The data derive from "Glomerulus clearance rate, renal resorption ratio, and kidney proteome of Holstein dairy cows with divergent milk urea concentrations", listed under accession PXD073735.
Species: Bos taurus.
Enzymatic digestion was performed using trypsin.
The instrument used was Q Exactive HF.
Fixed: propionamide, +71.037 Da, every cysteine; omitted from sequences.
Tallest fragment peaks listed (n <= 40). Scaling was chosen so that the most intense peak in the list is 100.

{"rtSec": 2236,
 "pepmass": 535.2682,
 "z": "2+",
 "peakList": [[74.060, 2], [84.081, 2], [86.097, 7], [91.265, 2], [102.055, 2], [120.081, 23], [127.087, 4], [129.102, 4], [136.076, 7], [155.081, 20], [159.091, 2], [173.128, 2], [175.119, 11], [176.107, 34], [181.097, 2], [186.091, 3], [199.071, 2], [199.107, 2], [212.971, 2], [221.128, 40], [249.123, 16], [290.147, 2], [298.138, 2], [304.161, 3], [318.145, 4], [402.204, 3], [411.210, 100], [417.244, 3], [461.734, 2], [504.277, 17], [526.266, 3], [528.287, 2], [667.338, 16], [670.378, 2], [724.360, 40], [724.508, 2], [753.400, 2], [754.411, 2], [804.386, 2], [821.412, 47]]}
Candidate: FTPGYSIER (99%)
Mods: none; Formula: C49H72N12O15; Theoretical neutral mass: 1068.5240 Da; Mass error: -2.0 ppm; Intensity explained: 85%; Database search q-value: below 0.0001; Measured neutral mass: 1068.522 Da; Order not fixed by the main ion series: none
Fragment assignments: 74.060 immonium T, 86.097 immonium L/I, 102.055 immonium E, 120.081 immonium F, 127.087 int PG-CO, 136.076 immonium Y, 155.081 int PG, 175.119 y1, 181.097 int TP-H2O, 199.107 int TP, 221.128 a2, 249.123 b2, 304.161 y2, 318.145 int PGY, 402.204 y7-H2O(2+), 411.210 y7(2+), 417.244 y3, 461.734 y8(2+), 504.277 y4, 526.266 precursor-H2O(2+), 667.338 y5, 724.360 y6, 804.386 y7-NH3, 821.412 y7